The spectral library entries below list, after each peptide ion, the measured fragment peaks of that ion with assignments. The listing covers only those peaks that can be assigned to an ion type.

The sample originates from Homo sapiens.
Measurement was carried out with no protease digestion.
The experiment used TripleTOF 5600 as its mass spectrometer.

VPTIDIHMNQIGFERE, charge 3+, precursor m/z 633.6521
427.218 17 int. PTID
637.297 57 y5
750.375 15 y6
900.437 18 y15^2
992.482 41 y8
1123.519 28 y9
1260.590 11 y10
1373.665 14 y11
1488.678 31 y12
1601.777 32 y13
1702.829 50 y14
1799.901 100 y15
1898.948 84 prec
Reliability: very strong

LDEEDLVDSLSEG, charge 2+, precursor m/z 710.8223
201.125 74 a2
229.120 68 b2
292.117 46 y3
602.226 70 b5
607.251 52 y6
706.312 36 y7
715.308 36 b6
814.390 56 b7
998.447 100 b9-H2O
1016.434 80 b9
1198.530 64 b11-H2O
Reliability: very strong